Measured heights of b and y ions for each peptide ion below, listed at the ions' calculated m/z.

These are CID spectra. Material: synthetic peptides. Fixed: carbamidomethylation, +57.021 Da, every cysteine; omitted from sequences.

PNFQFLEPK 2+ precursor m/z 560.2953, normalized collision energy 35
1022.531  3300 (y8+)
973.478  400 (b8+)
908.488  9999 (y7+)
876.425  6699 (b7+)
761.419  4199 (y6+)
747.382  3300 (b6+)
634.298  2900 (b5+)
633.361  5200 (y5+)
511.769  400 (y8++)
487.230  2900 (b4+)
486.292  2600 (y4+)
454.747  300 (y7++)
373.208  2600 (y3+)
359.171  2300 (b3+)
244.166  8500 (y2+)
243.650  200 (y4++)
212.103  3899 (b2+)

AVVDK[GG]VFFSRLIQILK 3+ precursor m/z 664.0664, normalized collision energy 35
1020.551  185 (b8+)
922.543  555 (b15++)
910.543  9999 (y14++)
873.483  741 (b7+)
866.001  370 (b14++)
861.009  7960 (y13++)
809.459  370 (b13++)
803.496  2407 (y12++)
745.430  370 (b12++)
727.508  370 (y6+)
726.414  555 (b6+)
688.888  185 (b11++)
682.427  1851 (y11++)
632.346  2222 (b10++)
627.346  555 (b5+)
614.424  370 (y5+)
559.358  2778 (y9++)
501.340  185 (y4+)
485.824  1111 (y8++)
442.308  185 (y7++)
385.208  185 (b4+)
270.181  185 (b3+)

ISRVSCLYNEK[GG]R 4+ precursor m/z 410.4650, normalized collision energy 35
703.356  300 (b6+)
660.342  500 (y4+)
548.764  200 (y7++)
547.277  400 (b9++)
546.299  300 (y3+)
509.256  9999 (y11+++)
490.255  900 (b8++)
488.914  100 (b11+++)
480.246  300 (y10+++)
468.749  400 (y6++)
417.257  500 (y2+)
395.189  600 (y8+++)
352.181  300 (b6++)
330.675  200 (y4++)
312.835  100 (y6+++)
209.132  100 (y2++)
175.119  200 (y1+)

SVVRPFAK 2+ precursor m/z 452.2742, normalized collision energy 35
757.436  9999 (b7+)
717.441  8398 (y6+)
686.398  2400 (b6+)
618.372  2300 (y5+)
539.330  300 (b5+)
462.271  1899 (y4+)
442.277  6201 (b4+)
408.758  1000 (y7++)
379.221  1000 (b7++)
365.218  500 (y3+)
359.224  3100 (y6++)
343.703  1999 (b6++)
286.176  300 (b3+)
270.169  200 (b5++)
218.150  900 (y2+)
187.108  2300 (b2+)
147.113  1800 (y1+)

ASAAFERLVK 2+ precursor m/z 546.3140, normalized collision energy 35
945.515  9999 (b9+)
933.552  1529 (y8+)
862.515  2942 (y7+)
846.447  4824 (b8+)
791.477  6235 (y6+)
733.363  1882 (b7+)
644.409  4470 (y5+)
577.262  941 (b6+)
515.366  5766 (y4+)
510.795  7294 (y9++)
473.261  2118 (b9++)
467.279  8236 (y8++)
448.219  1177 (b5+)
431.761  3764 (y7++)
423.727  1647 (b8++)
396.242  823 (y6++)
367.185  1059 (b7++)
359.265  1412 (y3+)
322.708  118 (y5++)
301.151  823 (b4+)
246.181  1059 (y2+)
230.114  941 (b3+)